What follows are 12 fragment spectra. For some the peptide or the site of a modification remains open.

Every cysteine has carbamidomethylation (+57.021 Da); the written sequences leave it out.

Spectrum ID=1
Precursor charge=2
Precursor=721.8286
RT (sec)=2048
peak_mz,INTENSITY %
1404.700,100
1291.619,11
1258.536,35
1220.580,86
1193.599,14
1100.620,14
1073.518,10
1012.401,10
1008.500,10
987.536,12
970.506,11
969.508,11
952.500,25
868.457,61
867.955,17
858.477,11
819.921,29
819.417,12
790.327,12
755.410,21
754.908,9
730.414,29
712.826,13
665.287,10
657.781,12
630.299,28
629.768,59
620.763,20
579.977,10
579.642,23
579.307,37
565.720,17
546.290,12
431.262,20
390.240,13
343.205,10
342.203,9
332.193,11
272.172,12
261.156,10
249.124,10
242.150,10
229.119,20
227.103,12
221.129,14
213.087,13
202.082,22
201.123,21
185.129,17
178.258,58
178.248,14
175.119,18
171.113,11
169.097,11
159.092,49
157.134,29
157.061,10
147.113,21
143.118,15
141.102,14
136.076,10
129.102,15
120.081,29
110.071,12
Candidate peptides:
#1 LAPDYDALDVANK and a calcium ion in place of two protons (+37.947 Da), position not fixed by the fragments: 0.90
Organism: Homo sapiens
What each peak is: 129.102 (y1-H2O), 136.076 (immonium Y), 147.113 (y1), 157.134 (a2), 185.129 (b2), 261.156 (y2), 332.193 (y3), 431.262 (y4), 546.290 (y5), 620.763 (y11-H2O^2), 629.768 (y11^2), 665.287 (y12^2), 712.826 (parent-H2O^2), 730.414 (y7), 1008.500 (y9), 1012.401 (b9), 1258.536 (y11)

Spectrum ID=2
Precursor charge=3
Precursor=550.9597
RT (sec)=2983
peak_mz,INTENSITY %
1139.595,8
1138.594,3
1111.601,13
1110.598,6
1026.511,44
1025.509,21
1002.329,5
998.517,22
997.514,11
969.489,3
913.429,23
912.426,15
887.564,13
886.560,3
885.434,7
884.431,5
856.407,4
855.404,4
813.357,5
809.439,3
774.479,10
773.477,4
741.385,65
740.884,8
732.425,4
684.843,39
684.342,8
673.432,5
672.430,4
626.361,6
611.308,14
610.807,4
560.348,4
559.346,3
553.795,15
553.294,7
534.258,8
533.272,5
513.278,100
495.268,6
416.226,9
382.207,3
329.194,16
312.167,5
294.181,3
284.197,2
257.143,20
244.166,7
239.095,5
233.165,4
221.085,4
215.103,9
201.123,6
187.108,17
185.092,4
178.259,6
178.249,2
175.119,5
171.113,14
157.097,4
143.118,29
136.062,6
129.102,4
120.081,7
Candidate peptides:
#1 AVIFDMGGVLIPSPGR + a sodium ion in place of a proton (+21.982 Da) (site open): 0.90
Organism: Homo sapiens
What each peak is: 120.081 (immonium F), 143.118 (a2), 171.113 (b2), 175.119 (y1), 257.143 (y5^2), 284.197 (b3), 312.167 (y3-NH3), 329.194 (y3), 416.226 (y4), 495.268 (y5-H2O), 513.278 (y5), 610.807 (y12^2), 626.361 (y6), 684.342 (y13^2), 740.884 (y14^2), 813.357 (b8), 884.431 (a9), 912.426 (b9), 997.514 (a10), 1025.509 (b10), 1110.598 (a11), 1138.594 (b11)

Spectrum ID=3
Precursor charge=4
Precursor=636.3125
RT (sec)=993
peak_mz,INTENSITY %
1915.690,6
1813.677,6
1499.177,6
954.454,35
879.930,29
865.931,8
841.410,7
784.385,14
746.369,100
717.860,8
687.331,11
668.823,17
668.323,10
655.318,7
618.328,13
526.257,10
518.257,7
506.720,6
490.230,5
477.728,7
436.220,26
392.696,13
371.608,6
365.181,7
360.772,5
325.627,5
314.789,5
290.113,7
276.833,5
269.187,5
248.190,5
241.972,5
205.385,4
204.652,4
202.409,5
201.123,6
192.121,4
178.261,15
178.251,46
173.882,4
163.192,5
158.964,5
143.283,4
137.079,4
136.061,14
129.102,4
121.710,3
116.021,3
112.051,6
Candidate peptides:
#1 GPRGETGPAGRP[+15.9949]GEVGPP[+15.9949]GPP[+15.9949]GP[+15.9949]AGEK: 0.35
What each peak is: 129.102 (y1-H2O), 365.181 (PP[+15.9949]GP internal), 392.696 (y8^2), 477.728 (y10^2), 526.257 (y11^2), 655.318 (b7), 668.323 (b14^2), 668.823 (y14^2), 687.331 (y7), 717.860 (b15^2), 746.369 (b16^2), 784.385 (y8), 841.410 (y9), 879.930 (b19^2), 954.454 (y10)

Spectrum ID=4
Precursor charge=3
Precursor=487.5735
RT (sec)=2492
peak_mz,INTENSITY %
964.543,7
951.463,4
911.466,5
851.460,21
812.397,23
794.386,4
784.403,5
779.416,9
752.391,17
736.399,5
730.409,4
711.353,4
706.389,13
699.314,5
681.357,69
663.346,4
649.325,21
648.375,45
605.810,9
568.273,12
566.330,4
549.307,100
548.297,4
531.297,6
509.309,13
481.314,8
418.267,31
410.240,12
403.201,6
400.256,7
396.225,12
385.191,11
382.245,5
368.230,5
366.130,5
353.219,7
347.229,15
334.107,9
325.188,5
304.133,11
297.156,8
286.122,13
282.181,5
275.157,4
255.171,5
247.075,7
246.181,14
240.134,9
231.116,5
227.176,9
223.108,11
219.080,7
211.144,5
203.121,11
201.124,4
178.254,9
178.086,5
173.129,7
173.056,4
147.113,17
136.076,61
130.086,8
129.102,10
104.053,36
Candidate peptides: unknown

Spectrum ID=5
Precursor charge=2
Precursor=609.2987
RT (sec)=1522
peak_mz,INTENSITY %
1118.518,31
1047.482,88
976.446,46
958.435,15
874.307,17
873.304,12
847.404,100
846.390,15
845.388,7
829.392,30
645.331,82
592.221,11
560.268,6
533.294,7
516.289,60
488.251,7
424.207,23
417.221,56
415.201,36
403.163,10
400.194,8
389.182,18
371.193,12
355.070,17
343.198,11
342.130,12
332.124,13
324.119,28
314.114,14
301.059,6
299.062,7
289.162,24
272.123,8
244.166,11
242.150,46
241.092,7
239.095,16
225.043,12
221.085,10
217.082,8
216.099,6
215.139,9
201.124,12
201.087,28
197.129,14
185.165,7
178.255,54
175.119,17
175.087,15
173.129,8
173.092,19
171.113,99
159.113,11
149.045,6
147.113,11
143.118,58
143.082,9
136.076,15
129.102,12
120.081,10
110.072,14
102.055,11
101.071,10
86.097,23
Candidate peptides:
#1 VAAEW[+15.9949]EVQNR: 0.90
Formula: C52H80N16O18
Calculated monoisotopic mass: 1216.5837 Da
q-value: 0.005
Organism: Homo sapiens
What each peak is: 101.071 (immonium Q), 102.055 (immonium E), 143.082 (AA internal), 143.118 (a2), 171.113 (b2), 173.092 (AE-CO internal), 175.119 (y1), 201.087 (AE internal), 242.150 (b3), 272.123 (AAE internal), 289.162 (y2), 314.114 (EW[+15.9949]-H2O internal), 332.124 (EW[+15.9949] internal), 343.198 (a4), 371.193 (b4), 400.194 (y3-NH3), 403.163 (AEW[+15.9949] internal), 415.201 (y6-H2O^2), 417.221 (y3), 424.207 (y6^2), 516.289 (y4), 645.331 (y5), 829.392 (y6-H2O), 847.404 (y6), 958.435 (y7-H2O), 976.446 (y7), 1047.482 (y8), 1118.518 (y9)

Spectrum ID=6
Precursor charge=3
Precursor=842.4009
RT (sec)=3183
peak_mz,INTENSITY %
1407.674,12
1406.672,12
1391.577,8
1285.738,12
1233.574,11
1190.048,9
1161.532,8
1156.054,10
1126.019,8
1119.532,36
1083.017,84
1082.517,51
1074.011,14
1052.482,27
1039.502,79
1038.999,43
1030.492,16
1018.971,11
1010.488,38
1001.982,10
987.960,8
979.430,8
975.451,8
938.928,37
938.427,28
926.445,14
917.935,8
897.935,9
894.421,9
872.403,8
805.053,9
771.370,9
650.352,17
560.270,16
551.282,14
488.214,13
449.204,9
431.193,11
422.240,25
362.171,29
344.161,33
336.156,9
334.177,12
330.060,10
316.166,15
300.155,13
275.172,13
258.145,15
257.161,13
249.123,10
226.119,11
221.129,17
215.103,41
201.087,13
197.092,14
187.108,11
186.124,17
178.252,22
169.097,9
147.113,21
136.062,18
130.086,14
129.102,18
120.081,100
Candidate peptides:
#1 ATFS[+79.9663]GPAGPILSLNPQEDVEFQK: 0.75
#2 AT[+79.9663]FSGPAGPILSLNPQEDVEFQK: 0.10
The doubt is over which residue is modified.
Organism: Homo sapiens
What each peak is, assuming the first: 120.081 (immonium F), 129.102 (y1-H2O), 130.086 (y1-NH3), 147.113 (y1), 226.119 (GPA internal), 257.161 (y2-H2O), 258.145 (y2-NH3), 275.172 (y2), 422.240 (y3), 551.282 (y4), 560.270 (y9^2), 650.352 (y5), 894.421 (y7), 979.430 (b10), 1119.532 (y9), 1161.532 (b12-H2O), 1233.574 (y10), 1406.672 (b14), 1407.674 (b14 13C)

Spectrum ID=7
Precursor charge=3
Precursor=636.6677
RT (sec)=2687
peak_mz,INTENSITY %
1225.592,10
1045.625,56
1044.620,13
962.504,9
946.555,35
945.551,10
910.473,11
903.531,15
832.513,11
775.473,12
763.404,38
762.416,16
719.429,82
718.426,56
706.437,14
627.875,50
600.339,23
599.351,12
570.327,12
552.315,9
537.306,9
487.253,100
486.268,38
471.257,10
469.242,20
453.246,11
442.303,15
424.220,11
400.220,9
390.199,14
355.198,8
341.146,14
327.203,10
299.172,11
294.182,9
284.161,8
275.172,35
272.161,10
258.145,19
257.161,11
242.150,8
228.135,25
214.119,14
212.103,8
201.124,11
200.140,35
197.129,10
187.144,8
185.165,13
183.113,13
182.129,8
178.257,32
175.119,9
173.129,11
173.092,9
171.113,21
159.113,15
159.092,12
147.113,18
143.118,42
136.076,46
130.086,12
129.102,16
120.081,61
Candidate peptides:
#1 GLQTAVLSNNFYLPN[+0.9840]QK: 0.98
Formula: C86H134N22O27
Calculated monoisotopic mass: 1906.9789 Da
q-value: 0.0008
Organism: Homo sapiens
What each peak is: 120.081 (immonium F), 129.102 (y1-H2O), 130.086 (y1-NH3), 136.076 (immonium Y), 143.118 (a2), 147.113 (y1), 171.113 (b2), 257.161 (y2-H2O), 258.145 (y2-NH3), 272.161 (TAV internal), 275.172 (y2), 299.172 (b3), 341.146 (PN[+0.9840]Q internal), 390.199 (y3), 400.220 (b4), 453.246 (b5-H2O), 469.242 (y4-H2O), 471.257 (b5), 487.253 (y4), 552.315 (b6-H2O), 570.327 (b6), 600.339 (y5), 763.404 (y6), 910.473 (y7), 1225.592 (y10)

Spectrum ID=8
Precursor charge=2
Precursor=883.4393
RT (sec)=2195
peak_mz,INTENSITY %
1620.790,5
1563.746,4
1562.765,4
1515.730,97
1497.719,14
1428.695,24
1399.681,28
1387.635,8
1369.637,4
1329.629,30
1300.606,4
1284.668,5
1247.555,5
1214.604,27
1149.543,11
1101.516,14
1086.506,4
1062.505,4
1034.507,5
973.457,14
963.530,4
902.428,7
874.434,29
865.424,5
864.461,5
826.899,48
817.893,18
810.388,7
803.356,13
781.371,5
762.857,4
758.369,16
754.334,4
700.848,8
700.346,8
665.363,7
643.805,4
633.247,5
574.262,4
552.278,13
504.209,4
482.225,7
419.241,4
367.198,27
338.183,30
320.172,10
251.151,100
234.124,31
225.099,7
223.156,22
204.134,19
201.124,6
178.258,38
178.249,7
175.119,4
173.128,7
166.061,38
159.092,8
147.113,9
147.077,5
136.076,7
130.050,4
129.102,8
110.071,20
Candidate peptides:
#1 IHSVDLQAVGLEDYGK with a sodium ion in place of a proton (+21.982 Da) (unlocalised): 0.90
Organism: Homo sapiens
What each peak is: 110.071 (immonium H), 129.102 (y1-H2O), 136.076 (immonium Y), 147.113 (y1), 204.134 (y2), 223.156 (a2), 225.099 (HS internal), 251.151 (b2), 320.172 (b3-H2O), 338.183 (b3), 367.198 (y3), 419.241 (b4-H2O), 482.225 (y4), 552.278 (b5), 633.247 (y5), 665.363 (b6), 700.346 (b13^2), 700.848 (b13^2 13C), 758.369 (y14^2), 803.356 (y7), 810.388 (b15^2), 817.893 (y15-H2O^2), 826.899 (y15^2), 864.461 (b8), 874.434 (parent-H2O^2), 902.428 (y8), 963.530 (b9), 973.457 (y9), 1101.516 (y10), 1214.604 (y11), 1284.668 (b12), 1329.629 (y12), 1399.681 (b13), 1428.695 (y13), 1497.719 (y14-H2O), 1515.730 (y14)

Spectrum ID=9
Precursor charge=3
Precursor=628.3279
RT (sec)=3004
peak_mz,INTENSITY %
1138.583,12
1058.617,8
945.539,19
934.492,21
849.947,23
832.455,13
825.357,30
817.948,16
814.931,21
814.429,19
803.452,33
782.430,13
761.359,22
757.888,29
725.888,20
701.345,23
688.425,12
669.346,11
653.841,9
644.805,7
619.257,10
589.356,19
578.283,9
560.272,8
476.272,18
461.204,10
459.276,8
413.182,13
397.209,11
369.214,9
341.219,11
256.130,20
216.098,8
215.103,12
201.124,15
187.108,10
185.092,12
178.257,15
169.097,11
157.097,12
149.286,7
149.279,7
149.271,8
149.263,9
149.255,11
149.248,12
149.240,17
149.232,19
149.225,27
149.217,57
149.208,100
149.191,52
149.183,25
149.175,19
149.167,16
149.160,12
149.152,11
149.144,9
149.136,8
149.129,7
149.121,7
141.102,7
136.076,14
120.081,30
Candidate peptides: unknown

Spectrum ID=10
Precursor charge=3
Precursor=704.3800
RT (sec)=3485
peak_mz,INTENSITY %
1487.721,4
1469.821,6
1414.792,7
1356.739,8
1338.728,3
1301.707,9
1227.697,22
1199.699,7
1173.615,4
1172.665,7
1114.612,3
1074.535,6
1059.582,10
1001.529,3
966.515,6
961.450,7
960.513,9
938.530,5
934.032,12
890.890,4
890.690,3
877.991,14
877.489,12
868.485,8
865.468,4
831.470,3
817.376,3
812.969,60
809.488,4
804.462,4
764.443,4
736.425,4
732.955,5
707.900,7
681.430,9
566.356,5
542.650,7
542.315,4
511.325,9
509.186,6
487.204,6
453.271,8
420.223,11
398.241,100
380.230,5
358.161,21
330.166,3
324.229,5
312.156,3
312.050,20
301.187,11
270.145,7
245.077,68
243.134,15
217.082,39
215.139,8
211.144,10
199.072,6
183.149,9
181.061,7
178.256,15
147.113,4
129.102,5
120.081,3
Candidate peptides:
#1 DELEPLLELVEQGIIPPGK + a sodium ion in place of a proton (+21.982 Da) (site open): 0.90
Organism: Homo sapiens
What each peak is: 129.102 (y1-H2O), 147.113 (y1), 183.149 (PL-CO internal), 211.144 (PL internal), 215.139 (EL-CO internal), 217.082 (a2), 243.134 (EL internal), 245.077 (b2), 301.187 (y3), 324.229 (PLL internal), 330.166 (a3), 358.161 (b3), 380.230 (y4-H2O), 398.241 (y4), 453.271 (LEPL internal), 487.204 (b4), 511.325 (y5), 681.430 (y7), 707.900 (y13^2), 764.443 (y14^2), 804.462 (y15-NH3^2), 809.488 (y8), 812.969 (y15^2), 868.485 (y16-H2O^2), 877.489 (y16^2), 877.991 (y16^2 13C), 934.032 (y17^2), 938.530 (y9), 961.450 (b8), 1074.535 (b9), 1301.707 (y12), 1414.792 (y13), 1487.721 (b13)

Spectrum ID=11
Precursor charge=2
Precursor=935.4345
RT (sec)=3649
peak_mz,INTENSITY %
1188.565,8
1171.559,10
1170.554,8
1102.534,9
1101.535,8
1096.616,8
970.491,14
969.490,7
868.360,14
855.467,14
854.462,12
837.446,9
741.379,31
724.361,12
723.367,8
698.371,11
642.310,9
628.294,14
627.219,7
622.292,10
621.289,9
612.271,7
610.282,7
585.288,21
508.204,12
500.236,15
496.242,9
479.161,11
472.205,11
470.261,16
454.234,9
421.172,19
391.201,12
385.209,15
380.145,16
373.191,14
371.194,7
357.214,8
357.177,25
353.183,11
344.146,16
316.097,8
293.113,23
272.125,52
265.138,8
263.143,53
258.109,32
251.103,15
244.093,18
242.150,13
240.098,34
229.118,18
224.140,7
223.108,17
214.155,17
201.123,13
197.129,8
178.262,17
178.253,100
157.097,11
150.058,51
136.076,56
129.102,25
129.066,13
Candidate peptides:
#1 GVDLDQLLDMSYEQLM: 0.99
Formula: C80H128N18O29S2
Calculated monoisotopic mass: 1868.8536 Da
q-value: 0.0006
Organism: Homo sapiens
What each peak is: 129.102 (a2), 136.076 (immonium Y), 150.058 (y1), 157.097 (b2), 263.143 (y2), 272.125 (b3), 344.146 (DLD internal), 353.183 (EQL-H2O internal), 357.177 (LDQ internal), 357.214 (a4), 371.194 (EQL internal), 373.191 (y3-H2O), 380.145 (SYE internal), 385.209 (b4), 391.201 (y3), 421.172 (YEQ internal), 470.261 (LDQL internal), 472.205 (DLDQ internal), 500.236 (b5), 508.204 (SYEQ internal), 610.282 (b6-H2O), 628.294 (b6), 723.367 (b7-H2O), 741.379 (b7), 854.462 (b8), 969.490 (b9)

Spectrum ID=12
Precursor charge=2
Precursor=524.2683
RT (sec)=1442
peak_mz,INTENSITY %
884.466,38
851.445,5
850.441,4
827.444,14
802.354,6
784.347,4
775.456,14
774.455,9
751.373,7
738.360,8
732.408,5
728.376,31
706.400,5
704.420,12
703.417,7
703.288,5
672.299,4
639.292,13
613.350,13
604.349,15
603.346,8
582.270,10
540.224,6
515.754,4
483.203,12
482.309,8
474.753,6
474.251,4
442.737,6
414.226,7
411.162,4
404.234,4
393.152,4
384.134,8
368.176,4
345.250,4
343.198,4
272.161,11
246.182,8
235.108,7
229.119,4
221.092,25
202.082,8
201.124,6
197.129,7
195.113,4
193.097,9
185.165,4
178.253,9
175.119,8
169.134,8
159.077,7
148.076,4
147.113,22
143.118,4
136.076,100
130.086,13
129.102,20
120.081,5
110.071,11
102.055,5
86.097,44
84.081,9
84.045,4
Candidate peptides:
#1 YGVDMHVVK: 0.99
Formula: C47H74N12O13S
Calculated monoisotopic mass: 1046.5219 Da
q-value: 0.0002
Organism: Homo sapiens
What each peak is: 84.081 (immonium K-NH3), 110.071 (immonium H), 129.102 (y1-H2O), 130.086 (y1-NH3), 136.076 (immonium Y), 147.113 (y1), 193.097 (a2), 221.092 (b2), 246.182 (y2), 345.250 (y3), 368.176 (MHV internal), 384.134 (DMH internal), 414.226 (y7^2), 442.737 (y8^2), 482.309 (y4), 483.203 (VDMH internal), 515.754 (parent-NH3^2), 613.350 (y5), 703.288 (b6), 728.376 (y6), 784.347 (b7-H2O), 802.354 (b7), 827.444 (y7), 884.466 (y8)

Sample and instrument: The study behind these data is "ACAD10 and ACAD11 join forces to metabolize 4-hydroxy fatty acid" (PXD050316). The sample was obtained from Homo sapiens. Conditions of this sample: material: cell lysate affinity pull-down; extract: anti-HA pull-down. Protease used: trypsin. Acquisition details: instrument Orbitrap Fusion Lumos, fragmentation HCD.